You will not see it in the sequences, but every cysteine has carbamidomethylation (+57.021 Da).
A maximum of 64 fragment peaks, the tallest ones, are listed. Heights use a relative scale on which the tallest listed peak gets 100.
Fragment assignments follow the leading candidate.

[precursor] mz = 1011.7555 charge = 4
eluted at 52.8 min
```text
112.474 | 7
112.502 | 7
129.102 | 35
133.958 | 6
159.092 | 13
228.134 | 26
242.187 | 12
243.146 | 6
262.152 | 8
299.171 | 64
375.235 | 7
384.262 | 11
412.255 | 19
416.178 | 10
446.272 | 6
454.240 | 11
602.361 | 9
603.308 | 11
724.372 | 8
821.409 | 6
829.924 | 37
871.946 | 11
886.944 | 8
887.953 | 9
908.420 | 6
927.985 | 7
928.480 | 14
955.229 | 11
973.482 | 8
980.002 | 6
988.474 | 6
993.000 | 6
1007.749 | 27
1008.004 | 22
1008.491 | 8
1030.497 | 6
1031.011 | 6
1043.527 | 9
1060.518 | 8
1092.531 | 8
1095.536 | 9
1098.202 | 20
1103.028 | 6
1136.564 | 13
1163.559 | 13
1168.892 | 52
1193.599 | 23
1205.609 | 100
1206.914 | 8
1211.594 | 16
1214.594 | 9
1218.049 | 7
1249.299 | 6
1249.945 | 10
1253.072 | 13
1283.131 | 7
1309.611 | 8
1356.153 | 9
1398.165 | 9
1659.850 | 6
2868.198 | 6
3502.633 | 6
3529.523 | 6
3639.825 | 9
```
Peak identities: 159.092 = imm. W | 228.134 = b2 | 242.187 = int(LK) | 243.146 = int(NK) | 262.152 = y2 | 299.171 = b3 | 375.235 = y3 | 384.262 = a4 | 412.255 = b4 | 446.272 = y4 | 454.240 = int(PNNK) | 602.361 = y6 | 603.308 = y11++ | 724.372 = y13++ | 821.409 = y15-NH3++ | 829.924 = y15++ | 871.946 = b16++ | 886.944 = y16++ | 928.480 = b17++ | 993.000 = b18++ | 1043.527 = b19++ | 1098.202 = y29+++ | 1136.564 = b20++ | 1168.892 = y31+++ | 1193.599 = b21++ | 1205.609 = y11 | 1211.594 = y32+++ | 1356.153 = b24++
ID: LNALKPDN[Deamidated]RIESEGGFIETWNPNNKPFQCAGVALSR [likely]
Precursor neutral mass: 4042.993 Da

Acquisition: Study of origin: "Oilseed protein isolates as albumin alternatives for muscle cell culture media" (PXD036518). Experimental condition: organism: Glycine max; material: soybean protein isolate; extract: alkaline extraction, acid precipitation, soluble at pH 7.2, ultrafiltration 3 kDa. Enzyme: trypsin. MS/MS on Orbitrap Exploris 480, fragmentation by HCD.